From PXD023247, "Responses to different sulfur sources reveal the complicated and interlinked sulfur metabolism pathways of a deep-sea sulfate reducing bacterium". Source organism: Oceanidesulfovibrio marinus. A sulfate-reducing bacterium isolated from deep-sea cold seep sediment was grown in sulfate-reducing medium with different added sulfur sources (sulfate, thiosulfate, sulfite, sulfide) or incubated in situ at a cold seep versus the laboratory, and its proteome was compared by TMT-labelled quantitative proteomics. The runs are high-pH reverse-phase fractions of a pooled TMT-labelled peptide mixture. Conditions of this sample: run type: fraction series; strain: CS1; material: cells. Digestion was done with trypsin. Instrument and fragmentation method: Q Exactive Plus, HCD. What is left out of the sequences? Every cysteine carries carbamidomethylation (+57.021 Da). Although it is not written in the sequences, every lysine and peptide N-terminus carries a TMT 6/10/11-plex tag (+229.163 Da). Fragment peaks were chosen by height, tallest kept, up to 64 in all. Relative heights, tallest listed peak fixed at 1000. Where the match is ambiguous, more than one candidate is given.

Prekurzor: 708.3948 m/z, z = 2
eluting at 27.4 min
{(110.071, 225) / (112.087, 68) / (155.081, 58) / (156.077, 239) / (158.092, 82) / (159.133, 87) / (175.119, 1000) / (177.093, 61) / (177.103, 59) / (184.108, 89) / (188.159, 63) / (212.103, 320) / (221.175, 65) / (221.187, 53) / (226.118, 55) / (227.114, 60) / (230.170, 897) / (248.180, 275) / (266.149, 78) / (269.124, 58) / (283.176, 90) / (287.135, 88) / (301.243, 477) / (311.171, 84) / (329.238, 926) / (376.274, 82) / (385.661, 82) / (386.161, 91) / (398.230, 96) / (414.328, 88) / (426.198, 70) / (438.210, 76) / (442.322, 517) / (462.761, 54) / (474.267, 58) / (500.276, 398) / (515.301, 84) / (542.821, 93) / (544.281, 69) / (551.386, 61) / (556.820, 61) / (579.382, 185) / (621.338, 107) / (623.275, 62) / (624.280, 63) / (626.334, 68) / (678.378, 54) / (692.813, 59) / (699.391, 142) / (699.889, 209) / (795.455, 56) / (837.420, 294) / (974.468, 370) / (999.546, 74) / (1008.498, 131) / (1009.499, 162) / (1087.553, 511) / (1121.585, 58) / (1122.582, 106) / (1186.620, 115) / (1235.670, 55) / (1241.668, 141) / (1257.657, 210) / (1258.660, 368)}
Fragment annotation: [(110.071, "imm(H)"), (112.087, "imm(R-NH3)"), (158.092, "y(1)-NH3"), (175.119, "y(1)"), (230.170, "whole tag"), (287.135, "y(2)-NH3"), (301.243, "a(1)"), (311.171, "y(5)++"), (329.238, "b(1)"), (398.230, "b(5)++"), (414.328, "a(2)"), (442.322, "b(2)"), (462.761, "b(6)-H2O++"), (474.267, "y(4)"), (500.276, "b(7)++"), (544.281, "y(9)++"), (551.386, "a(3)"), (556.820, "b(8)++"), (579.382, "b(3)"), (621.338, "y(5)"), (699.391, "parent-H2O++"), (699.889, "parent-NH3++"), (795.455, "b(5)"), (974.468, "y(8)"), (999.546, "b(7)"), (1087.553, "y(9)"), (1241.668, "b(9)")]
Proposed peptide: VIHESFGIER (0.99)
Formula: C61[13C]4H103N16[15N]O18
Monoisotopic mass: 1414.7772 Da
Precursor error: -1.5 ppm
Matched intensity: 63%
Bond coverage: 8 of 9
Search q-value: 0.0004
Protein match: Glyceraldehyde-3-phosphate dehydrogenase (gap, A0A6P1ZJK8)
Location: 166-175
Neutral mass: 1414.775 Da